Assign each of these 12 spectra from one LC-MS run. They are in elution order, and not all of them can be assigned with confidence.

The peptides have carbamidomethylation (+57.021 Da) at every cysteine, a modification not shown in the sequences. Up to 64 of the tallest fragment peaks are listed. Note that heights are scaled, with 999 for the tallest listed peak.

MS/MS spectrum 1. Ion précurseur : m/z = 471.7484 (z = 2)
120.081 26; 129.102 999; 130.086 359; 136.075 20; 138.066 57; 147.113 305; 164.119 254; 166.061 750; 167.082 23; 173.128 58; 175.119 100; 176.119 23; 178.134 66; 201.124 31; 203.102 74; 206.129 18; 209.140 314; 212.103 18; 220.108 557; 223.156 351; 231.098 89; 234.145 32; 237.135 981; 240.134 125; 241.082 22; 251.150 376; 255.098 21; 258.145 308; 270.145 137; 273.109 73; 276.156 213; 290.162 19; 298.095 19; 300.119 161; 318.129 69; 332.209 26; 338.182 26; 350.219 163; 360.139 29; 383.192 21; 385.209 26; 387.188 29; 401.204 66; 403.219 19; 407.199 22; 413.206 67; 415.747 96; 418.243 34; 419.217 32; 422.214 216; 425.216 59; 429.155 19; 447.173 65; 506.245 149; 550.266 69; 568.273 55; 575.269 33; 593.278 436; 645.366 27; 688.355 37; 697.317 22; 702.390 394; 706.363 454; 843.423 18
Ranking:
- VHLSSE[Methyl]EK [0.90]
Cleavages seen: 7 of 7
Identified fragments: 129.102 -> y1-H2O | 130.086 -> y1-NH3 | 147.113 -> y1 | 173.128 -> int LS-CO | 201.124 -> int LS | 203.102 -> int SE[Methyl]-CO | 209.140 -> a2 | 223.156 -> int HL-CO | 231.098 -> int SE[Methyl] | 237.135 -> b2 | 251.150 -> int HL | 255.098 -> int E[Methyl]E-H2O | 258.145 -> y2-H2O | 273.109 -> int E[Methyl]E | 276.156 -> y2 | 300.119 -> int SSE[Methyl]-H2O | 318.129 -> int SSE[Methyl] | 332.209 -> b3-H2O | 338.182 -> int HLS | 350.219 -> b3 | 360.139 -> int SE[Methyl]E | 401.204 -> y3-H2O | 413.206 -> y7-H2O²⁺ | 419.217 -> y3 | 422.214 -> y7²⁺ | 425.216 -> int HLSS | 447.173 -> int SSE[Methyl]E | 506.245 -> y4 | 575.269 -> y5-H2O | 593.278 -> y5 | 688.355 -> y6-H2O | 706.363 -> y6 | 843.423 -> y7

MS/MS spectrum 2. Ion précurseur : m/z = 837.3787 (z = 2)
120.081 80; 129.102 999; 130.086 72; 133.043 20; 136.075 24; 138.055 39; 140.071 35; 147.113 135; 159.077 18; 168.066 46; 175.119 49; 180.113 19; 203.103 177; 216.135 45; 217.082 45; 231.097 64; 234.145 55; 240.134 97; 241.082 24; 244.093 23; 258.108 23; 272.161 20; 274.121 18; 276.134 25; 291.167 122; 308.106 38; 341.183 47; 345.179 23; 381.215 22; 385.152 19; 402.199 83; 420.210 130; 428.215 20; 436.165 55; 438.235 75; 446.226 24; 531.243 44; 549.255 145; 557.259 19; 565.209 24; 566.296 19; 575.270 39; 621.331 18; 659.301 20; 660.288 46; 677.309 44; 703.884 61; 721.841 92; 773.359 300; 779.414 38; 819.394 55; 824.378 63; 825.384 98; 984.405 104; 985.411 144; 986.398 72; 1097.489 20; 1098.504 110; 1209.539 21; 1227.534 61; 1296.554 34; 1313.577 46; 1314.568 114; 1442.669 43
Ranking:
- TEKSEICFQEEGSK via the M+2 peak [0.90]
Cleavages seen: 12 of 13
Identified fragments: 120.081 -> imm. F | 129.102 -> y1-H2O | 130.086 -> y1-NH3 | 133.043 -> imm. C(cam) | 147.113 -> y1 | 203.103 -> a2 | 216.135 -> y2-H2O | 231.097 -> b2 | 234.145 -> y2 | 291.167 -> y3 | 341.183 -> b3-H2O | 345.179 -> int EKS | 402.199 -> y4-H2O | 420.210 -> y4 | 428.215 -> b4-H2O | 436.165 -> int CFQ | 446.226 -> b4 | 531.243 -> y5-H2O | 549.255 -> y5 | 557.259 -> b5-H2O | 565.209 -> int CFQE | 575.270 -> b5 | 659.301 -> y6-H2O | 660.288 -> y6-NH3 | 677.309 -> y6 | 824.378 -> y7 | 825.384 -> y7 13C | 984.405 -> y8 | 985.411 -> y8 13C | 1097.489 -> y9 | 1296.554 -> y11-NH3 | 1313.577 -> y11

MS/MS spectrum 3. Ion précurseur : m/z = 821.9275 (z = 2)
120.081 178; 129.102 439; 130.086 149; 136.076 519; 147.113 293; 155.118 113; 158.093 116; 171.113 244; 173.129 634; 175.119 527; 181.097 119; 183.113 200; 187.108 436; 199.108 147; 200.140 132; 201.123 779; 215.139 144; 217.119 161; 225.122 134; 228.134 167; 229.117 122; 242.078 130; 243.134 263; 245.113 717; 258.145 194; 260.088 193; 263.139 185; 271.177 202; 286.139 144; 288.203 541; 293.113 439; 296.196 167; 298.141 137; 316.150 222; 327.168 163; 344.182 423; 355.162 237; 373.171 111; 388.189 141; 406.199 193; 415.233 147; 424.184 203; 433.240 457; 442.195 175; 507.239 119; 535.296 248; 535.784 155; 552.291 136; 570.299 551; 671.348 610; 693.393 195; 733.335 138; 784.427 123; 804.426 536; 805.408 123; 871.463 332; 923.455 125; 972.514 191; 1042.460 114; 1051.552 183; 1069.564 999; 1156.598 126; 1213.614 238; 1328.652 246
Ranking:
- LSLDGSPTSITHGTQK via the M+1 peak [0.99]
Cleavages seen: 12 of 15
Identified fragments: 129.102 -> y1-H2O | 130.086 -> y1-NH3 | 147.113 -> y1 | 171.113 -> int PT-CO | 173.129 -> a2 | 181.097 -> int PT-H2O | 183.113 -> b2-H2O | 199.108 -> int PT | 201.123 -> b2 | 215.139 -> int IT | 229.117 -> int LD | 242.078 -> int DGS-H2O | 258.145 -> y2-NH3 | 260.088 -> int DGS | 286.139 -> int LDG | 296.196 -> b3-H2O | 298.141 -> int SLD-H2O | 316.150 -> int SLD | 373.171 -> int SLDG | 415.233 -> y4-H2O | 433.240 -> y4 | 552.291 -> y5-H2O | 570.299 -> y5 | 671.348 -> y6 | 784.427 -> y7 | 871.463 -> y8 | 972.514 -> y9 | 1051.552 -> y10-H2O | 1069.564 -> y10 | 1156.598 -> y11 | 1213.614 -> y12 | 1328.652 -> y13

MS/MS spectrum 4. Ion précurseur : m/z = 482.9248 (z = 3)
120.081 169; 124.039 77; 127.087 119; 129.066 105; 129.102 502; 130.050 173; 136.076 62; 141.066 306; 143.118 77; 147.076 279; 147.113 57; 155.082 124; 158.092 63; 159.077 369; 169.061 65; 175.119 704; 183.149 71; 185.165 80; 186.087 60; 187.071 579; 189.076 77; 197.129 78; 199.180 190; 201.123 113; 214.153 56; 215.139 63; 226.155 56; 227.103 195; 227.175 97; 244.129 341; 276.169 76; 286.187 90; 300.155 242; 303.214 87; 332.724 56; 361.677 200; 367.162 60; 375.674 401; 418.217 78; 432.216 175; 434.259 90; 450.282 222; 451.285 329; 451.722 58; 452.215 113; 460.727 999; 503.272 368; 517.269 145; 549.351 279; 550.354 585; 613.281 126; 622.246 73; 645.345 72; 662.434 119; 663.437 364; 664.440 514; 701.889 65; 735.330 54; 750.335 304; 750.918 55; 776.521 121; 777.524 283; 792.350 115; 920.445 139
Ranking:
- KPEEEHLGILGPQ [0.99]
Cleavages seen: 8 of 12
Identified fragments: 129.066 -> y1-H2O | 130.050 -> y1-NH3 | 147.076 -> y1 | 226.155 -> b2 | 227.103 -> y2-NH3 | 244.129 -> y2 | 367.162 -> b6-NH3²⁺ | 375.674 -> b6²⁺ | 432.216 -> b7²⁺ | 451.722 -> b8-H2O²⁺ | 452.215 -> b8-NH3²⁺ | 460.727 -> b8²⁺ | 517.269 -> b9²⁺ | 613.281 -> b5 | 622.246 -> int PEEEH | 735.330 -> int PEEEHL | 750.335 -> b6 | 920.445 -> b8

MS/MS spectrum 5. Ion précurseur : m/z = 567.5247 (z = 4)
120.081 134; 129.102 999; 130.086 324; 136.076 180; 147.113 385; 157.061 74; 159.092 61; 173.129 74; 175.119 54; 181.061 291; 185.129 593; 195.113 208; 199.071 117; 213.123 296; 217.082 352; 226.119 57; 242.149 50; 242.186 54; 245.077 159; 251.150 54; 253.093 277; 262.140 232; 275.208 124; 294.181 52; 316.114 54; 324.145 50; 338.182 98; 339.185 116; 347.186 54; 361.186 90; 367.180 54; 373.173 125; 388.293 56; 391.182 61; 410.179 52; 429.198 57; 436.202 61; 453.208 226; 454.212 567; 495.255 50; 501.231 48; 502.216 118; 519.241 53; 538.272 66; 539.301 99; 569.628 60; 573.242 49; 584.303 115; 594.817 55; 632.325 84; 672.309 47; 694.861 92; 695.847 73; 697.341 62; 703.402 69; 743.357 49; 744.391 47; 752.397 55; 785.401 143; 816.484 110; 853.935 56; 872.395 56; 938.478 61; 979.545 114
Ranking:
- DEDSIHWQRPEIQLQEDK via the M+1 peak [0.90]
Cleavages seen: 8 of 17
Identified fragments: 129.102 -> y1-H2O | 130.086 -> y1-NH3 | 147.113 -> y1 | 159.092 -> imm. W | 217.082 -> a2 | 245.077 -> b2 | 262.140 -> y2 | 338.182 -> int SIH | 373.173 -> y3-H2O | 391.182 -> y3 | 453.208 -> int DSIH | 501.231 -> y4-H2O | 502.216 -> y4-NH3 | 519.241 -> y4 | 569.628 -> y13³⁺ | 632.325 -> y5 | 743.357 -> y6-NH3 | 785.401 -> y12²⁺ | 853.935 -> y13²⁺

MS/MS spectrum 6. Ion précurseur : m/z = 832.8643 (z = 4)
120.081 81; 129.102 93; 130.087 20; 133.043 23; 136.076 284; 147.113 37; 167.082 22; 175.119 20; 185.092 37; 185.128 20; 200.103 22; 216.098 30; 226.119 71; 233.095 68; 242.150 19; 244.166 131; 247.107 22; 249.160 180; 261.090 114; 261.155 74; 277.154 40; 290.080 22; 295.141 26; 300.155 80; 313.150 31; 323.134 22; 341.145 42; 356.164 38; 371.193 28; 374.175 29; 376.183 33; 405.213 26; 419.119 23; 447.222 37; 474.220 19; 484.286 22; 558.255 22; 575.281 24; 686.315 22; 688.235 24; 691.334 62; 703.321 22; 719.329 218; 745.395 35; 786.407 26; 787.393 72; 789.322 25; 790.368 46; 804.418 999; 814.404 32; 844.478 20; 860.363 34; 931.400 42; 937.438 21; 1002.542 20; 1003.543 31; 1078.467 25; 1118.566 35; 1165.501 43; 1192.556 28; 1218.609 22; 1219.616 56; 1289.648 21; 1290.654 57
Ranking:
- YLQYGSMCHNKYPQSICEEFSQQADNK via the M+3 peak [0.60]
- YLQYGSMCHN[Deamidated]KYPQSICEEFSQQADNK via the M+2 peak [0.25]
- YLQYGSMCHNKYPQ[Deamidated]SICEEFSQQADNK via the M+2 peak [0.05]
The extra dalton could be deamidation or an isotope peak.
Identified fragments, assuming the first: 120.081 -> imm. F | 129.102 -> y1-H2O | 130.087 -> y1-NH3 | 133.043 -> imm. C(cam) | 136.076 -> imm. Y | 147.113 -> y1 | 249.160 -> a2 | 261.155 -> y2 | 277.154 -> b2 | 295.141 -> int PQS-H2O | 313.150 -> int PQS | 376.183 -> y3 | 405.213 -> b3 | 447.222 -> y4 | 558.255 -> y5-NH3 | 575.281 -> y5 | 686.315 -> y6-NH3 | 790.368 -> y7 | 937.438 -> y8

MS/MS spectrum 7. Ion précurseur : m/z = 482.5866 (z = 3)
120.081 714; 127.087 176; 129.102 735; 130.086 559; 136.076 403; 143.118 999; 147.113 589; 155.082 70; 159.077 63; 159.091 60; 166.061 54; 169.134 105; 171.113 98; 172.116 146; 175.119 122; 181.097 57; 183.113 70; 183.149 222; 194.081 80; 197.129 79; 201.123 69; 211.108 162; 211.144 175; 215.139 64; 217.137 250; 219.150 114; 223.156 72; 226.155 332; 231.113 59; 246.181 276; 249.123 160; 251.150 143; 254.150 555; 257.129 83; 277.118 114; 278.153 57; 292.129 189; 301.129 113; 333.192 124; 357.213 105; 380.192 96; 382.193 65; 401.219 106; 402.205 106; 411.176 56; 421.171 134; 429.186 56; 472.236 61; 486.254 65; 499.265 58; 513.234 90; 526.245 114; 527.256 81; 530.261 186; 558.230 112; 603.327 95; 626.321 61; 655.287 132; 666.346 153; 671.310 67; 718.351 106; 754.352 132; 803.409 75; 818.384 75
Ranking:
- [Delta:H(2)C(2)]-VQFELHYQEVK [0.90]
Cleavages seen: 8 of 10
Identified fragments: 120.081 -> imm. F | 129.102 -> y1-H2O | 130.086 -> y1-NH3 | 136.076 -> imm. Y | 147.113 -> y1 | 223.156 -> int LH-CO | 226.155 -> a2 | 246.181 -> y2 | 249.123 -> int FE-CO | 251.150 -> int LH | 254.150 -> b2 | 277.118 -> int FE | 292.129 -> int YQ | 301.129 -> int HY | 357.213 -> y3-H2O | 380.192 -> int ELH | 382.193 -> b6-NH3²⁺ | 401.219 -> b3 | 402.205 -> y6²⁺ | 421.171 -> int YQE | 429.186 -> int HYQ | 472.236 -> b7²⁺ | 486.254 -> y4-NH3 | 513.234 -> b4-NH3 | 527.256 -> b8-H2O²⁺ | 530.261 -> b4 | 558.230 -> int HYQE | 626.321 -> b5-NH3 | 666.346 -> y5 | 803.409 -> y6

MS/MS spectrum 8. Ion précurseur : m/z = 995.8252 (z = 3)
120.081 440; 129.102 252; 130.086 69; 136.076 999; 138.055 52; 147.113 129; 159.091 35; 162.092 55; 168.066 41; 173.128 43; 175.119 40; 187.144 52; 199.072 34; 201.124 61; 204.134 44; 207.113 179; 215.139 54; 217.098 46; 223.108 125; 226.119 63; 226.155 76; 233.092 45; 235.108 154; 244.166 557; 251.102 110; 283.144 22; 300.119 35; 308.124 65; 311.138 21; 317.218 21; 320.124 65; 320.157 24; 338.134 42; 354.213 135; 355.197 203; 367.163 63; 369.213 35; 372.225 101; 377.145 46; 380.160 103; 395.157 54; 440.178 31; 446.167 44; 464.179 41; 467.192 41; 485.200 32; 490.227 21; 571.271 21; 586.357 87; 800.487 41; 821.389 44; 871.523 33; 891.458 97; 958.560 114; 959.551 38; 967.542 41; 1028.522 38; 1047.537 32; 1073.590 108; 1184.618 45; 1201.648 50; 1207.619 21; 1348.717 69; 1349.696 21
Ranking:
- FSYSSGYVSLSSENKFQN[Deamidated]SATLTIQPK via the M+1 peak [0.90]
Cleavages seen: 13 of 26
Identified fragments: 120.081 -> imm. F | 129.102 -> y1-H2O | 130.086 -> y1-NH3 | 136.076 -> imm. Y | 147.113 -> y1 | 173.128 -> int SL-CO | 187.144 -> int TL-CO | 201.124 -> int SL | 207.113 -> a2 | 215.139 -> int TL | 217.098 -> b2-H2O | 223.108 -> int SY-CO | 226.119 -> int QP | 226.155 -> y2-H2O | 233.092 -> int SY-H2O | 235.108 -> b2 | 244.166 -> y2 | 251.102 -> int SY | 308.124 -> int SGY | 320.124 -> int SYS-H2O | 338.134 -> int SYS | 354.213 -> y3-H2O | 355.197 -> y3-NH3 | 372.225 -> y3 | 380.160 -> b3-H2O | 395.157 -> int YSSG | 467.192 -> b4-H2O | 485.200 -> b4 | 586.357 -> y5 | 800.487 -> y7 | 871.523 -> y8 | 958.560 -> y9 | 1047.537 -> y19²⁺ | 1073.590 -> y10 | 1184.618 -> y11-NH3 | 1201.648 -> y11 | 1348.717 -> y12

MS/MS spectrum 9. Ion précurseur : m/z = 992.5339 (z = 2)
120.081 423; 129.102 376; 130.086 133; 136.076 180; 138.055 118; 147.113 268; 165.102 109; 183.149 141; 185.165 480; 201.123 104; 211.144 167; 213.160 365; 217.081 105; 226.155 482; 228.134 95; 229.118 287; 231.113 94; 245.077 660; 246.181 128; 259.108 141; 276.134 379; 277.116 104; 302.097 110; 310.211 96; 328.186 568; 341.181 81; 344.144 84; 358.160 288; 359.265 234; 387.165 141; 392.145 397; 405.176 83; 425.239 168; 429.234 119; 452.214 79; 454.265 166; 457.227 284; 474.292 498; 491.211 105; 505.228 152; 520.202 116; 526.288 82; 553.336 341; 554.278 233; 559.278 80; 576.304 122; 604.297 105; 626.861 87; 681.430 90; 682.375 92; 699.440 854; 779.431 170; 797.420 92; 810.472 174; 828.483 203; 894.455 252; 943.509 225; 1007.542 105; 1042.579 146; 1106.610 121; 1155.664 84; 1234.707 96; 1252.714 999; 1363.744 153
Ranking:
- VLDEFQPLVDEPKN[Deamidated]LVK [0.99]
Cleavages seen: 14 of 16
Identified fragments: 120.081 -> imm. F | 129.102 -> y1-H2O | 130.086 -> y1-NH3 | 147.113 -> y1 | 183.149 -> int PL-CO | 185.165 -> a2 | 201.123 -> int LD-CO | 211.144 -> int PL | 213.160 -> b2 | 217.081 -> int DE-CO | 226.155 -> int PK | 229.118 -> int LD | 245.077 -> int DE | 246.181 -> y2 | 259.108 -> int EF-H2O | 276.134 -> int FQ | 277.116 -> int EF | 310.211 -> int PLV | 328.186 -> b3 | 341.181 -> int PKN[Deamidated] | 344.144 -> int VDE | 358.160 -> int LDE | 359.265 -> y3 | 387.165 -> int EFQ-H2O | 392.145 -> int DEF | 405.176 -> int EFQ | 425.239 -> int PLVD | 429.234 -> a4 | 454.265 -> int PKN[Deamidated]L | 457.227 -> b4 | 474.292 -> y4 | 505.228 -> int LDEF | 520.202 -> int DEFQ | 553.336 -> int PKN[Deamidated]LV | 554.278 -> int PLVDE | 576.304 -> a5 | 604.297 -> b5 | 626.861 -> y11²⁺ | 682.375 -> y12-NH3²⁺ | 699.440 -> y6 | 810.472 -> y7-H2O | 828.483 -> y7 | 943.509 -> y8 | 1042.579 -> y9 | 1155.664 -> y10 | 1234.707 -> y11-H2O | 1252.714 -> y11 | 1363.744 -> y12-NH3

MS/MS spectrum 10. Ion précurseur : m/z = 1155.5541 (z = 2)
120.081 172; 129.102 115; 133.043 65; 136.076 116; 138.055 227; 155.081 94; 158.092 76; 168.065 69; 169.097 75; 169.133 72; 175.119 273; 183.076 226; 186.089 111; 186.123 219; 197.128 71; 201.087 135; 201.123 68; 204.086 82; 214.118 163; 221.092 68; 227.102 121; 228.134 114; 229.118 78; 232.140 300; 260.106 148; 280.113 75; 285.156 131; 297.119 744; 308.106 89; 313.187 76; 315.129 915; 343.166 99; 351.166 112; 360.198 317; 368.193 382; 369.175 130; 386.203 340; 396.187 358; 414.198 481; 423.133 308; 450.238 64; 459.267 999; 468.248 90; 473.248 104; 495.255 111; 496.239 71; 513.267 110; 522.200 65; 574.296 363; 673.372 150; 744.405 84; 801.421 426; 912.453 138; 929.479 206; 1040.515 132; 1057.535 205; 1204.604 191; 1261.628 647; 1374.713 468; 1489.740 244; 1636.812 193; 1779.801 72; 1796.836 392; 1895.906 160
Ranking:
- EANVVCFDLGFQQGAVDVQGR via the M+1 peak [0.99]
Cleavages seen: 18 of 20
Identified fragments: 120.081 -> imm. F | 133.043 -> imm. C(cam) | 158.092 -> y1-NH3 | 175.119 -> y1 | 183.076 -> b2-H2O | 186.089 -> int AN | 186.123 -> int NV-CO | 201.087 -> b2 | 201.123 -> int DL-CO | 214.118 -> int NV | 228.134 -> int VQ | 229.118 -> int DL | 232.140 -> y2 | 260.106 -> int VC | 280.113 -> int CF-CO | 285.156 -> int ANV | 297.119 -> b3-H2O | 308.106 -> int CF | 313.187 -> int NVV | 315.129 -> b3 | 360.198 -> y3 | 386.203 -> a4 | 396.187 -> b4-H2O | 414.198 -> b4 | 423.133 -> int CFD | 459.267 -> y4 | 495.255 -> b5-H2O | 496.239 -> b5-NH3 | 513.267 -> b5 | 522.200 -> int VCFD | 574.296 -> y5 | 744.405 -> y7 | 801.421 -> y8 | 912.453 -> y9-NH3 | 929.479 -> y9 | 1040.515 -> y10-NH3 | 1057.535 -> y10 | 1204.604 -> y11 | 1261.628 -> y12 | 1374.713 -> y13 | 1489.740 -> y14 | 1636.812 -> y15 | 1779.801 -> y16-NH3 | 1796.836 -> y16 | 1895.906 -> y17

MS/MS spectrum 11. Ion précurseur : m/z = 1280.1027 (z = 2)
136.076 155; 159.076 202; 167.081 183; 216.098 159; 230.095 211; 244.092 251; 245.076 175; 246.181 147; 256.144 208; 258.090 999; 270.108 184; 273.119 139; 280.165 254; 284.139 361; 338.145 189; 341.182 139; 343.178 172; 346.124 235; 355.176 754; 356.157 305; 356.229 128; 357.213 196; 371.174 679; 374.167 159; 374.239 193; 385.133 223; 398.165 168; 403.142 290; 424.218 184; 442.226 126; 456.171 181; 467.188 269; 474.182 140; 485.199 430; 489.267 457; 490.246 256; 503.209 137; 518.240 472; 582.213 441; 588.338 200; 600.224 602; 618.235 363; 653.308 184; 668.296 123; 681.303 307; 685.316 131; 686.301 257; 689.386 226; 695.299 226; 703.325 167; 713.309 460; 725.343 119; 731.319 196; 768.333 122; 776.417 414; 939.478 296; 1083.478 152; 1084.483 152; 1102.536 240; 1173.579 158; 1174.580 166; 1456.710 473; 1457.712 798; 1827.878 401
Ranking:
- SGAGTEDLPCIPWAYYSTVDQVK via the M+2 peak [0.99]
Cleavages seen: 16 of 22
Identified fragments: 136.076 -> imm. Y | 216.098 -> b3 | 246.181 -> y2 | 273.119 -> b4 | 346.124 -> int TED | 355.176 -> int PWA | 356.157 -> b5-H2O | 356.229 -> y3-H2O | 357.213 -> y3-NH3 | 371.174 -> int LPC | 374.167 -> b5 | 374.239 -> y3 | 442.226 -> int VDQV | 485.199 -> b6-H2O | 489.267 -> y4 | 503.209 -> b6 | 518.240 -> int PWAY | 588.338 -> y5 | 600.224 -> b7-H2O | 618.235 -> b7 | 681.303 -> int PWAYY | 689.386 -> y6 | 703.325 -> a8 | 713.309 -> b8-H2O | 725.343 -> int PCIPWA | 731.319 -> b8 | 768.333 -> int PWAYYS | 776.417 -> y7 | 939.478 -> y8 | 1083.478 -> b11-H2O | 1084.483 -> b11-H2O 13C | 1102.536 -> y9 | 1173.579 -> y10 | 1174.580 -> y10 13C | 1456.710 -> y12 | 1457.712 -> y12 13C

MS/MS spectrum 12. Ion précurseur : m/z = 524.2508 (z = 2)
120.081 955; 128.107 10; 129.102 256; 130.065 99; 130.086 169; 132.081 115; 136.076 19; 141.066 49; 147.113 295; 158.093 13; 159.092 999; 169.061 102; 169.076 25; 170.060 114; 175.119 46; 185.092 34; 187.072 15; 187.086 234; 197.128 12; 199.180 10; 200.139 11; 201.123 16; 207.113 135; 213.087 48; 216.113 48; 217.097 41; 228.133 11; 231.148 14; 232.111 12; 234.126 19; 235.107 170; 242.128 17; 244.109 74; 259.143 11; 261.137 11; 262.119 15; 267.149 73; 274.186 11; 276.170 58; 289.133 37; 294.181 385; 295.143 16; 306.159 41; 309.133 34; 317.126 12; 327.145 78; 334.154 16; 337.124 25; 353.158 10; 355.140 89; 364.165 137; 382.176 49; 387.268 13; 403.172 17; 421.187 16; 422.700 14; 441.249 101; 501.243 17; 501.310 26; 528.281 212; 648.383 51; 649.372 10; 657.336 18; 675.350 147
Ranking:
- EGWFSFFK [0.99]
Cleavages seen: 6 of 7
Identified fragments: 120.081 -> imm. F | 129.102 -> y1-H2O | 130.086 -> y1-NH3 | 147.113 -> y1 | 159.092 -> imm. W | 169.061 -> b2-H2O | 187.072 -> b2 | 207.113 -> int FS-CO | 216.113 -> int GW-CO | 217.097 -> int FS-H2O | 235.107 -> int FS | 244.109 -> int GW | 267.149 -> int FF-CO | 276.170 -> y2-H2O | 294.181 -> y2 | 295.143 -> int FF | 306.159 -> int WF-CO | 334.154 -> int WF | 355.140 -> b3-H2O | 364.165 -> int FSF-H2O | 382.176 -> int FSF | 421.187 -> int WFS | 422.700 -> y6-NH3²⁺ | 441.249 -> y3 | 528.281 -> y4 | 657.336 -> y5-H2O | 675.350 -> y5

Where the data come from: Protease for the digest: trypsin. Spectrometer: Q Exactive.